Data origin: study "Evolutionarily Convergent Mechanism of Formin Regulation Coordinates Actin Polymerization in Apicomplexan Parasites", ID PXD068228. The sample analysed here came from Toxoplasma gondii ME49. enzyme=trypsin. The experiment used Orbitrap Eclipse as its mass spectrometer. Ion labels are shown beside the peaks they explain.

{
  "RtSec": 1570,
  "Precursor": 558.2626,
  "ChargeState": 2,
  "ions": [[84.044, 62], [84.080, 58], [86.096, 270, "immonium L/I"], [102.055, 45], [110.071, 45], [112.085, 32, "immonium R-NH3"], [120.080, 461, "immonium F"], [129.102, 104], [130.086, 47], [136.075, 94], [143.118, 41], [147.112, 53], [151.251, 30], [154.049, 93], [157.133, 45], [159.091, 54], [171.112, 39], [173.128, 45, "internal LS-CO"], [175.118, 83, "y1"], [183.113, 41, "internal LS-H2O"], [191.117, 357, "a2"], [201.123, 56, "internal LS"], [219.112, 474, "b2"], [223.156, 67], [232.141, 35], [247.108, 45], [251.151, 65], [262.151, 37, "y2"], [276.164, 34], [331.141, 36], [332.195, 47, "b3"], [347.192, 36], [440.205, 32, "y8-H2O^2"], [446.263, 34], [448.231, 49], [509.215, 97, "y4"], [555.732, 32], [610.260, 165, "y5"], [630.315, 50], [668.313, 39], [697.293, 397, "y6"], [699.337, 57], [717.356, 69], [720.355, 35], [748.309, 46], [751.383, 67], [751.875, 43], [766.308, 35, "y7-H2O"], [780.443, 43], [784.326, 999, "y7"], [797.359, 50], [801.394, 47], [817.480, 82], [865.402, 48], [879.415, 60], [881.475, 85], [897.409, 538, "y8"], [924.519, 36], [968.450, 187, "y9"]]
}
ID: FALSSTSC[+57.0215]SR
Probability: 99%
Modifications: carbamidomethylation on C8; Share of listed intensity explained: 67%; Bond coverage: 8 of 9; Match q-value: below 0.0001; Species: Toxoplasma gondii; Neutral mass: 1114.511 Da; Order taken from the database: S7-C8